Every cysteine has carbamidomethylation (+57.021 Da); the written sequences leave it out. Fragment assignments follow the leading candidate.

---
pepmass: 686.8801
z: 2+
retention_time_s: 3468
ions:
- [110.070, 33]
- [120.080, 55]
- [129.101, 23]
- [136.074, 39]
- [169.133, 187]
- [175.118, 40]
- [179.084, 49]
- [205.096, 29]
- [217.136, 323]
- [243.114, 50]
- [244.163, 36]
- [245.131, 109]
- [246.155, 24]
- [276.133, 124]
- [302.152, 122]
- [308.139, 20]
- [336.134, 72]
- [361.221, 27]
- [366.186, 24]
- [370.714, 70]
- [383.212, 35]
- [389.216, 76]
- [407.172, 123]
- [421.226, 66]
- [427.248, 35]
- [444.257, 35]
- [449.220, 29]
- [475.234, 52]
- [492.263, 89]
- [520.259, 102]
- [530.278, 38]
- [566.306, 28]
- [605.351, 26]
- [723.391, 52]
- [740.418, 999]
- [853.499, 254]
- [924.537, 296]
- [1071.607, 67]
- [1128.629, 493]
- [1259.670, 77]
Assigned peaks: y6 740.418 | y10 1128.629 | a2 217.136 | y8 924.537 | y7 853.499 | int GFA 276.133 | int MGFA 407.172 | b3 302.152 | b2 245.131 | b5 520.259 | a5 492.263 | y11 1259.670 | int GFAL 389.216 | int MGF 336.134 | y6^2+ 370.714 | y9 1071.607 | a4 421.226 | immonium F 120.080 | y6-NH3 723.391 | y1 175.118 | y4 530.278 | y3 383.212 | y7^2+ 427.248 | immonium H 110.070 | int GF 205.096 | b4 449.220 | int PLFHA 566.306 | y3-NH3 366.186 | y2 246.155
Candidates: {"IMGFALPLFHAR": "99%"}
Calculated mass: 1371.7485 Da | Error: -2.1 ppm

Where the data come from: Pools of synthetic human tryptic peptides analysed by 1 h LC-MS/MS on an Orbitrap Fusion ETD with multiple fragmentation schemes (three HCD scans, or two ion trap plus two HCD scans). The sample: run type: standard. MS2 fragmentation method: HCD. Source: synthetic peptides.